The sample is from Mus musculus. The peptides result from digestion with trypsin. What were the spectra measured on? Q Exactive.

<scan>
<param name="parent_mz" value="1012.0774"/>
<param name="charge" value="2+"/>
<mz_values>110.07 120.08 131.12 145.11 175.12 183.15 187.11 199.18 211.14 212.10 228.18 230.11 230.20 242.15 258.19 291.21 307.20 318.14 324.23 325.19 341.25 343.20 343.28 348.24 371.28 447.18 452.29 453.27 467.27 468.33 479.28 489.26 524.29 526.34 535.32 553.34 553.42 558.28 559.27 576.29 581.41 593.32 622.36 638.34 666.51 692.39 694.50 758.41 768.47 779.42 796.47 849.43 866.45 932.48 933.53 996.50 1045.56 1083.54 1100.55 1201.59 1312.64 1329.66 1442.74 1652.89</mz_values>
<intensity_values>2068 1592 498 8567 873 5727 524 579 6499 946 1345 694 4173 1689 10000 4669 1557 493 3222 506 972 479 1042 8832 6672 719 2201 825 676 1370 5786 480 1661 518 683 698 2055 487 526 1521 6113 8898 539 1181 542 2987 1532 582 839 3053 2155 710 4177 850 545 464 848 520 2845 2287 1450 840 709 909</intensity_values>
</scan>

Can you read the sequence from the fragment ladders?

Precursor m/z 1012.0774 at 2+ works out to 2022.140 Da neutral mass.

Start at 19.018 (water plus a proton) and follow the y series from the C-terminus:
y1 291.21: +272.19 = K(+144.10)
y2 348.24: +57.03 = G
y3 479.28: +131.04 = M
y4 593.32: +114.04 = N
y5 692.39: +99.07 = V
y6 779.42: +87.03 = S
y7 866.45: +87.03 = S
y9 1100.55: +234.10 = a mass that would fit A + Y, or F + S, or H + P
y11 1329.66: +229.11 = a mass that would fit Q + T
y12 1442.74: +113.08 = L/I
y14 1652.89: +210.15 = a mass that would fit L/I + P
From the final y ion to the whole peptide (MH+): 370.26 = perhaps L/I + L/I, after taking off the terminal +144.10

b fragments, read from the N-terminus, starting with one proton (1.007):
b1 258.19: +257.18 = L/I with the terminal +144.10
b2 371.28: +113.09 = L/I
b3 468.33: +97.05 = P
b4 581.41: +113.08 = L/I
b5 694.50: +113.09 = L/I

That gives [+144.1021]-LLPLL<gap 229.11><gap 234.10>SSVNMGK[+144.1021]; these steps do not settle the rest. Mass does not tell L from I, so L stands for either.

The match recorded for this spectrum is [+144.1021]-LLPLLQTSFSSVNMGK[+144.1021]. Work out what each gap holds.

QT accounts for the 229.11 gap (calc. 229.106).
SF accounts for the 234.10 gap (calc. 234.100).
The whole peptide comes to 2022.143 Da, against 2022.140 measured.

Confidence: firm, 99%
Assignments:
mz,ion
120.08,immonium F
145.11,whole tag
183.15,internal LP-CO
187.11,internal SV
211.14,internal LP
212.10,internal QT-H2O
230.11,internal QT
230.20,a1
242.15,internal LQ
258.19,b1
291.21,y1
324.23,internal LPL
325.19,internal LQT-H2O
343.20,internal LQT
343.28,a2
348.24,y2
371.28,b2
452.29,internal PLLQ
468.33,b3
479.28,y3
553.34,internal PLLQT
553.42,a4
576.29,y4-NH3
581.41,b4
593.32,y4
666.51,a5
692.39,y5
694.50,b5
779.42,y6
849.43,y7-NH3
866.45,y7
996.50,y8-NH3
1100.55,y9
1312.64,y11-NH3
1329.66,y11
1442.74,y12
1652.89,y14